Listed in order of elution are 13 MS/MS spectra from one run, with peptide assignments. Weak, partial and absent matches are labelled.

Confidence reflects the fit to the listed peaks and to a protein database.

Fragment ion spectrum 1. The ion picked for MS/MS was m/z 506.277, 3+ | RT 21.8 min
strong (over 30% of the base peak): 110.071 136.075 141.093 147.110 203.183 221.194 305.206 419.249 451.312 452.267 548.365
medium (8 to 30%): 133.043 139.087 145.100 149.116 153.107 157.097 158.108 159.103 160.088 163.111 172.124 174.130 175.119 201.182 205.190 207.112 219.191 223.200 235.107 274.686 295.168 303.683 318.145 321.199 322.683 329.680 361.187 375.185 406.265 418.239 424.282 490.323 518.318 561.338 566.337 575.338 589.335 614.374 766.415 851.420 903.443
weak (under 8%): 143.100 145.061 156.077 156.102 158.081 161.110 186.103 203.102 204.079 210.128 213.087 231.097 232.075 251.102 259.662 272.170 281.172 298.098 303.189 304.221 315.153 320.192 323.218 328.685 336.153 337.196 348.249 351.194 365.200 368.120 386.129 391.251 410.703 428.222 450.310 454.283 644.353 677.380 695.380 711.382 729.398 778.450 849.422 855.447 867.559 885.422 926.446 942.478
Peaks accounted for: y1 451.31, y2 614.37, y3 729.40, y3 2+ 365.20, y6 942.48, b1 419.25, b2 518.32, b3 575.34, b4 644.35, b7 903.44, y3-H2O 711.38, y5-H2O 855.45, y5-H2O 2+ 428.22, b7-H2O 885.42, a1 391.25, a2 490.32, imm. Y 136.08
Possible sequences:
1. (itraq8)-NVGS(-h2o)GSDYK(itraq8) - 75%
2. (itraq8)-NVGSGS(-h2o)DYK(itraq8) - 15%
Same sequence; the site is what is uncertain.

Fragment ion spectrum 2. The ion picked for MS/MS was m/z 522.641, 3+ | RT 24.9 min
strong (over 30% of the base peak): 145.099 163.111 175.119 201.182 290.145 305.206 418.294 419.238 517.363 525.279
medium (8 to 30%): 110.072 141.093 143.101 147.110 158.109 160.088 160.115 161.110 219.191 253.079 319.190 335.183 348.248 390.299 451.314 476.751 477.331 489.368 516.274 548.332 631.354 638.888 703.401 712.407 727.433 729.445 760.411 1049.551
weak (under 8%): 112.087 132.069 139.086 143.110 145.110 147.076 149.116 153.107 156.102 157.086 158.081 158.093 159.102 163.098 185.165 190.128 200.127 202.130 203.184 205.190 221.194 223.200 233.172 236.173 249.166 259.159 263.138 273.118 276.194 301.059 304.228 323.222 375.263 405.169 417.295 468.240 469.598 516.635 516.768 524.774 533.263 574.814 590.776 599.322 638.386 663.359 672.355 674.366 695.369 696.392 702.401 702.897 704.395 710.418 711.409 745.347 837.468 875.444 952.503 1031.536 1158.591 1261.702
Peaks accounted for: y1 175.12, y2 290.15, y3 405.17, y4 837.47, y4 2+ 419.24, y5 952.50, y5 2+ 476.75, y6 1049.55, y6 2+ 525.28, y7 2+ 574.81, b1 418.29, b2 517.36, b4 729.45, b6 2+ 638.89, b7 2+ 696.39, y1-NH3 158.09, y2-NH3 273.12, y5-NH3 2+ 468.24, y6-H2O 1031.54, y6-H2O 2+ 516.27, y6-NH3 2+ 516.77, b4-NH3 712.41, a1 390.30, a2 489.37, precursor-H2O 3+ 516.64, int(N(deam)K(itraq8)) 548.33, int(N(deam)K(itraq8)D) 663.36, int(PN(deam)K(itraq8)D) 760.41, int(PN(deam)K(itraq8)DD) 875.44, imm. R-NH3 112.09
Possible sequences:
1. (itraq8)-LVPN(deam)K(itraq8)DDR - 99%

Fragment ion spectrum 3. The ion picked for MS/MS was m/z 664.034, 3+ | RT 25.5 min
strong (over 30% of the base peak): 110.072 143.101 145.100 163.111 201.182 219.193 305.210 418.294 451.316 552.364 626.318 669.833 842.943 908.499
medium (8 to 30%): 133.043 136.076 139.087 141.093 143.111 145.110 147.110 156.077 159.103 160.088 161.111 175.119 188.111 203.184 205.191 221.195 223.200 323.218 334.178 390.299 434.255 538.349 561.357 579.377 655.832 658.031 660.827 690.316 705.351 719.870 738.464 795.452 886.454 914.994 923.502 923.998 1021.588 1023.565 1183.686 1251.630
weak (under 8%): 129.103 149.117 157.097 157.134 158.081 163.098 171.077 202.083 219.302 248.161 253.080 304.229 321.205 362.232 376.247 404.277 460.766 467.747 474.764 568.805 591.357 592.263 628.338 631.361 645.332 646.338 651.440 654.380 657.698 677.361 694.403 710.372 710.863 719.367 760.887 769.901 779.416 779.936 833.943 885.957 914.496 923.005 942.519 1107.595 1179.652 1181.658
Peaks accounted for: y1 451.32, y2 552.36, y3 651.44, y4 738.46, b5 2+ 474.76, b7 2+ 568.81, b8 1251.63, b8 2+ 626.32, b9 2+ 669.83, b10 2+ 719.37, b11 2+ 769.90, y6-NH3 923.50, y7-H2O 1023.57, b2-NH3 591.36, b9-H2O 2+ 660.83, b10-H2O 2+ 710.37, b10-NH3 2+ 710.86, b11-H2O 2+ 760.89, precursor-H2O 3+ 657.70, precursor-NH3 3+ 658.03, intact tag 305.21, b10 2+ M+1 719.87
Possible sequences:
1. (itraq8)-FRPNETSDSVTK(itraq8) selected as M+1 - 99%

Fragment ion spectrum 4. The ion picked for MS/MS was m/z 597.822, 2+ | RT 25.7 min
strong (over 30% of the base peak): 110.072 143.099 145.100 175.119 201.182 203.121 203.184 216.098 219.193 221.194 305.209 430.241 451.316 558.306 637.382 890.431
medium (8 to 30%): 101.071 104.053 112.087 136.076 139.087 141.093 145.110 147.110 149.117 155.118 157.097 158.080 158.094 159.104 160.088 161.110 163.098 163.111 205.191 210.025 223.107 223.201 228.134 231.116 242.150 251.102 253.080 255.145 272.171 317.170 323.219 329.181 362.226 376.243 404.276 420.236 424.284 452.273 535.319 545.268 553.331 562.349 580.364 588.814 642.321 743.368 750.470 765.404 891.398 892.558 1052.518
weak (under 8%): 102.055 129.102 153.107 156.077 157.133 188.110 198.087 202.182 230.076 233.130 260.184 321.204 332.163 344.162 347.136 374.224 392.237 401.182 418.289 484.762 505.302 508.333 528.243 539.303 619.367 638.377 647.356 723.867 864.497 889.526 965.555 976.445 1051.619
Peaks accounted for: y1 175.12, y2 272.17, y4 430.24, y5 545.27, y6 642.32, y7 743.37, b2 553.33, b4 765.40, y1-NH3 158.09, y2-NH3 255.15, y5-NH3 528.24, b2-H2O 535.32, a1 424.28, precursor-H2O 2+ 588.81, imm. R-NH3 112.09
Possible sequences:
1. (itraq8)-FTPN(deam)ASPR - 99%

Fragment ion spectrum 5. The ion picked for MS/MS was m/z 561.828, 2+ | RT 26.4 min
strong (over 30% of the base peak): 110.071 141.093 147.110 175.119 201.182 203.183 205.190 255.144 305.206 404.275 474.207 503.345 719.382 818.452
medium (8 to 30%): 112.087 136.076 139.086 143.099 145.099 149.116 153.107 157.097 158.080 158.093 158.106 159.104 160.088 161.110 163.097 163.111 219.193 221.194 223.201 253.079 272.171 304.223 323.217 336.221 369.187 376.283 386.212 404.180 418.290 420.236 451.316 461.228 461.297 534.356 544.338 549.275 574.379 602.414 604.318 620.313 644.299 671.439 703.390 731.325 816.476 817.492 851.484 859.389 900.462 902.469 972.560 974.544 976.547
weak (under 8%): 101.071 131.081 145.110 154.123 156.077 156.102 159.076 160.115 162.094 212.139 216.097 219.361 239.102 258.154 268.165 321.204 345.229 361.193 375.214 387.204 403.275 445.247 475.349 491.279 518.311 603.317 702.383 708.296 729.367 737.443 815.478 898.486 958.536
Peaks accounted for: y1 175.12, y2 272.17, y3 386.21, y4 549.28, y5 620.31, y6 719.38, b1 404.28, b2 503.35, b3 574.38, b4 737.44, b5 851.48, y1-NH3 158.09, y2-NH3 255.14, y3-NH3 369.19, a1 376.28, a2 475.35, imm. R-NH3 112.09, imm. Y 136.08
Possible sequences:
1. (itraq8)-VVAYNPR - 99%

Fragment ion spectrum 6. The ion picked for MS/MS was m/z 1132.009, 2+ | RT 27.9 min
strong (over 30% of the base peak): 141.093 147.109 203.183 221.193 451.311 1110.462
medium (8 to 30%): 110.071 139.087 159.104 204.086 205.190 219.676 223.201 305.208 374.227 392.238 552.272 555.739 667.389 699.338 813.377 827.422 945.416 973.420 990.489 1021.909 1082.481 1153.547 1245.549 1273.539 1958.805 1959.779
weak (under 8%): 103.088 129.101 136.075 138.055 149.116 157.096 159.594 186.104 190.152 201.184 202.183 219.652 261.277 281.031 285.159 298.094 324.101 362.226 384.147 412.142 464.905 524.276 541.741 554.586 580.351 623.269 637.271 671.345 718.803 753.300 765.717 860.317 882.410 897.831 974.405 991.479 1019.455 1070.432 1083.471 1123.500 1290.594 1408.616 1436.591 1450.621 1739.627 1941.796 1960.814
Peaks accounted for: y1 451.31, y2 580.35, y3 667.39, y4 827.42, y5 990.49, y6 1153.55, y7 1290.59, y8 1450.62, b1 392.24, b2 552.27, b3 699.34, b4 813.38, b5 973.42, b6 1110.46, b6 2+ 555.74, b7 1273.54, b7 2+ 637.27, b8 1436.59, b8 2+ 718.80, b11-H2O 2+ 897.83, a2 524.28, a3 671.35, a5 945.42, a6 1082.48, precursor-NH3 2+ 1123.50, imm. H 110.07, imm. Y 136.08, intact tag 305.21
Possible sequences:
1. (itraq8)-SC(cam)FNC(cam)HYYC(cam)SEK(itraq8) - 75%

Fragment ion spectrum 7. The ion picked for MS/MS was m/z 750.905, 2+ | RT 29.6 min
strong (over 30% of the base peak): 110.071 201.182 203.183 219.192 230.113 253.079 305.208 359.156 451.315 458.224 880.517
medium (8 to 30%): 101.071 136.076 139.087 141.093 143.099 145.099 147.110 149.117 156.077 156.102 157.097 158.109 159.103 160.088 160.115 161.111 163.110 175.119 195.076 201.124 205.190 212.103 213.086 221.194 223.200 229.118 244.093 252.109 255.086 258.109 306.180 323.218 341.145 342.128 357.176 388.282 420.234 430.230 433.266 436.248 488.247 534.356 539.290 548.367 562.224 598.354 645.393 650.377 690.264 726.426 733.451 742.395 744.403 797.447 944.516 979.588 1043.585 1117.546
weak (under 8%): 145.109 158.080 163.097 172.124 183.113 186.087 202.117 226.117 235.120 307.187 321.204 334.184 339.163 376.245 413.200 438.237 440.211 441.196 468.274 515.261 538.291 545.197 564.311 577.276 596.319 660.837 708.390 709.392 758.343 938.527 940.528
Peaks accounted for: y1 451.32, y2 598.35, y4 797.45, y5 944.52, y6 1043.59, b2 230.11, b3 359.16, b4 458.22, y2-CH4SO 534.36, y4-CH4SO 733.45, y5-CH4SO 880.52, y6-CH4SO 979.59, b2-H2O 212.10, b2-NH3 213.09, b3-H2O 341.15, b3-NH3 342.13, b4-H2O 440.21, b4-NH3 441.20, a2 202.12, a4 430.23, precursor-NH3 2+ 742.40, int(QEV) 357.18, imm. Q 101.07
Possible sequences:
1. TQEVVFAQM(ox)K(itraq8) - 99%

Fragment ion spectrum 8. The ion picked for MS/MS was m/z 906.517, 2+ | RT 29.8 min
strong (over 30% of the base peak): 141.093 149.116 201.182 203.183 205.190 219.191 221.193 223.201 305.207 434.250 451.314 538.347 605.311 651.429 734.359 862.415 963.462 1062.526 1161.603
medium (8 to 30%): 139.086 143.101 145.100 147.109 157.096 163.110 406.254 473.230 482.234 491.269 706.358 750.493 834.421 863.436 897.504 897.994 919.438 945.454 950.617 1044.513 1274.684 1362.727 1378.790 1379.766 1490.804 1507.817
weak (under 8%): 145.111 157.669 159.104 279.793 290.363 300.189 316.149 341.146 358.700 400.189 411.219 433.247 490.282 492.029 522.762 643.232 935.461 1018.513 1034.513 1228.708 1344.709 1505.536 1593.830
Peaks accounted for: y1 451.31, y2 538.35, y3 651.43, y4 750.49, y6 950.62, y10 1378.79, b1 434.25, b2 491.27, b3 605.31, b4 734.36, b5 862.42, b6 963.46, b7 1062.53, b8 1161.60, b9 1274.68, b6-H2O 945.45, b7-H2O 1044.51, b10-NH3 1344.71, a1 406.25, a4 706.36, a5 834.42, a6 935.46, precursor-H2O 2+ 897.50, precursor-NH3 2+ 897.99, int(TVV) 300.19
Possible sequences:
1. (itraq8)-EGNEQTVVLSK(itraq8) - 99%

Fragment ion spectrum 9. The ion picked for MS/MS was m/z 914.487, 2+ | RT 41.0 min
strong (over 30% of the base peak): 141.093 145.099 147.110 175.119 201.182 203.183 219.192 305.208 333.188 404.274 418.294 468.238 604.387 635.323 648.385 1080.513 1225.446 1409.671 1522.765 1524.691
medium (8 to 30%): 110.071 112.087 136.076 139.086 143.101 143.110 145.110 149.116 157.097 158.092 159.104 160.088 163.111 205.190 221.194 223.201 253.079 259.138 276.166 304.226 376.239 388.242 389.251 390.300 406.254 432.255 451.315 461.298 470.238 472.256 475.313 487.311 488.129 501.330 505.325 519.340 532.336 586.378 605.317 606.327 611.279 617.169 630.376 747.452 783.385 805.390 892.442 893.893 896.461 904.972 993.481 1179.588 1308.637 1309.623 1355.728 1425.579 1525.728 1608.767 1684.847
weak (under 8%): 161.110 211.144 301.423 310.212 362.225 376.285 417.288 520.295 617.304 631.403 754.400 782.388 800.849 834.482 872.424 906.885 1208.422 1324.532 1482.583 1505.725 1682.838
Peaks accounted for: y1 175.12, y2 276.17, y3 389.25, y5 605.32, y7 805.39, y8 892.44, y9 993.48, y10 1080.51, y11 1179.59, y12 1308.64, y13 1409.67, b1 418.29, b2 519.34, b3 648.39, b4 747.45, b5 834.48, y1-NH3 158.09, y2-NH3 259.14, b2-H2O 501.33, b3-H2O 630.38, a1 390.30, precursor-H2O 2+ 904.97, imm. R-NH3 112.09
Possible sequences:
1. (itraq8)-LTEVSTSAESEITR selected as M+1 - 99%

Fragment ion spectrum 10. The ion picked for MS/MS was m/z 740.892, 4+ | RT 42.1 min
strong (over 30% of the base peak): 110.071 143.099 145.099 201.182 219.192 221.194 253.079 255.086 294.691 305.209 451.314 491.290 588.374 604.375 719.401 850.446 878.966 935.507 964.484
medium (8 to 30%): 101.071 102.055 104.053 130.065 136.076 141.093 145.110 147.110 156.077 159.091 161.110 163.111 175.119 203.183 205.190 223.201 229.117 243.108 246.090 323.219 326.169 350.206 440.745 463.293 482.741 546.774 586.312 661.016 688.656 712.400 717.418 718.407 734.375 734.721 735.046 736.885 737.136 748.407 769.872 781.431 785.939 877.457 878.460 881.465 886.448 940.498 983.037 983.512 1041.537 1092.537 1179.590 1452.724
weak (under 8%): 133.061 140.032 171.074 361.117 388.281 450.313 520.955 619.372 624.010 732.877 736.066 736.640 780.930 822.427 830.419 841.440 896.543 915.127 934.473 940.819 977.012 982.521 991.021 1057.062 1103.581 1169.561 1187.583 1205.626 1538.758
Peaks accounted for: y1 451.31, y2 588.37, y2 2+ 294.69, y3 717.42, y4 2+ 440.75, y7 2+ 785.94, y8 2+ 850.45, b1 491.29, b2 604.38, b3 719.40, y3-H2O 2+ 350.21, y9-NH3 2+ 877.46, a1 463.29, imm. Q 101.07, imm. E 102.06, imm. H 110.07, imm. Y 136.08, imm. W 159.09, intact tag 305.21
Possible sequences:
1. (itraq8)-WLDNN(deam)QLAEK(itraq8)EEYEHK(itraq8) selected as M+1 - 55%
2. (itraq8)-WLDN(deam)NQLAEK(itraq8)EEYEHK(itraq8) selected as M+1 - 20%
3. (itraq8)-WLDN(deam)N(deam)QLAEK(itraq8)EEYEHK(itraq8) - 5%
The 1 Da shift has two readings: isotope or deamidation.

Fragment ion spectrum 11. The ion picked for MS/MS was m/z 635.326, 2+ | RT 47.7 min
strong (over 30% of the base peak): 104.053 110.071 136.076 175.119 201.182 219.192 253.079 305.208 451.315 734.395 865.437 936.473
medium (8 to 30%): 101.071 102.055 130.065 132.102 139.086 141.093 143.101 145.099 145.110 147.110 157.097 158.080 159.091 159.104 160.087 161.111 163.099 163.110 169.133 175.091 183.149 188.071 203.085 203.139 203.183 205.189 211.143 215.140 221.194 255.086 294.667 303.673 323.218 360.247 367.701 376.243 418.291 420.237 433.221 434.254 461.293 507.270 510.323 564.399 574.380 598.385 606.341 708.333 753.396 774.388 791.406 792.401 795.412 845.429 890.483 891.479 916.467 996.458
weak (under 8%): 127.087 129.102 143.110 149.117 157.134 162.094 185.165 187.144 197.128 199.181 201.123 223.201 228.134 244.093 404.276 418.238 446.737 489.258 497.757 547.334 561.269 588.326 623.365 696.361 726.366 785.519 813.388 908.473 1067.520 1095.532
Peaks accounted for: y1 132.10, y2 203.14, b1 420.24, b2 507.27, b3 606.34, b4 734.40, b5 865.44, b6 936.47, b7 1067.52, b2-H2O 489.26, b3-H2O 588.33, imm. Q 101.07, imm. M 104.05
Possible sequences:
1. (itraq8)-DSVQMAMAL - 99%

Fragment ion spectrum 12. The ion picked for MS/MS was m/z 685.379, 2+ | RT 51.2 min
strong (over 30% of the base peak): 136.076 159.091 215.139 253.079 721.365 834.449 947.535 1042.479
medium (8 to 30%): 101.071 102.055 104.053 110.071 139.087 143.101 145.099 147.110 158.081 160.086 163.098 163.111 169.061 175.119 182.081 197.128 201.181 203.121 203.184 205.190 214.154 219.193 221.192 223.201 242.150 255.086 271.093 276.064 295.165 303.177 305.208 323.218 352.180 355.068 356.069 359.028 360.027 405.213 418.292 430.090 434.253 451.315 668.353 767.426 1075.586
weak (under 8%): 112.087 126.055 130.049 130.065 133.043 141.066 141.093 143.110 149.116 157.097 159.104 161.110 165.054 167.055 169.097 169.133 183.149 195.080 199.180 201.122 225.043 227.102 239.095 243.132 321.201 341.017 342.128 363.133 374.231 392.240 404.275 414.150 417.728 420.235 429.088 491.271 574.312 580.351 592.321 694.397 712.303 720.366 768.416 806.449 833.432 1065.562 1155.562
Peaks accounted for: y1 182.08, y2 295.17, b1 434.25, b2 491.27, b3 592.32, b4 721.37, b5 834.45, b6 947.54, b7 1075.59, y3-H2O 405.21, b3-H2O 574.31, a5 806.45, imm. Q 101.07, imm. E 102.06, imm. Y 136.08
Possible sequences:
1. (itraq8)-EGTELIQLY - 99%

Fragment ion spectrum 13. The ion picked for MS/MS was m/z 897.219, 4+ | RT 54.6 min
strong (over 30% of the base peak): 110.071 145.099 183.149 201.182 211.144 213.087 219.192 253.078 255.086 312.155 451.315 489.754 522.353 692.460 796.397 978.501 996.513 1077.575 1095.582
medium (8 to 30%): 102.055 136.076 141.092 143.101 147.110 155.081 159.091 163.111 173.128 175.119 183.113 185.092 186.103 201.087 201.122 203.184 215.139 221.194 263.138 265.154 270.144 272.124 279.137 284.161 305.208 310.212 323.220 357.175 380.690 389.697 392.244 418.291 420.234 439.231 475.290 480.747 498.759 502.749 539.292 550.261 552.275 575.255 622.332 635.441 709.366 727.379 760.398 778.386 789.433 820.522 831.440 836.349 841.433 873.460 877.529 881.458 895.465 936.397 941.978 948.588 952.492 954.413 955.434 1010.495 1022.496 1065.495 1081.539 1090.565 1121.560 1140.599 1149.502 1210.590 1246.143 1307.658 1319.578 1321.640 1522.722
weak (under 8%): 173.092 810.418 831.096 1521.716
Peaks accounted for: y1 451.32, y2 522.35, y3 635.44, y4 692.46, y6 820.52, y7 877.53, y8 948.59, y15 2+ 873.46, y16 2+ 941.98, y19 2+ 1090.57, y19 3+ 727.38, y20 3+ 760.40, y22 2+ 1246.14, y22 3+ 831.10, b1 392.24, b3 622.33, b4 709.37, b5 796.40, b6 895.47, b7 996.51, b8 1095.58, b10 1307.66, b16 2+ 978.50, b5-H2O 778.39, b8-H2O 1077.58, b20-H2O 2+ 1210.59, int(AEA) 272.12, int(VPS) 284.16, int(VPD) 312.16, int(PSIHD) 550.26, imm. E 102.06, imm. H 110.07
Possible sequences:
1. (itraq8)-STESSVTVPDVPSIHDLFAEAEAGGAGLAK(itraq8), carrying a sodium ion in place of a proton (+21.982 Da) at an undetermined site - 90%

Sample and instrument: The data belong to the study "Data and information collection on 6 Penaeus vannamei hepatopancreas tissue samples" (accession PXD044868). Taxonomy: Penaeus vannamei. The sample: material: hepatopancreas; treatment: white spot syndrome virus infection; time: 12 h post infection. Proteins were digested with trypsin. The mass spectrometer was Q Exactive HF.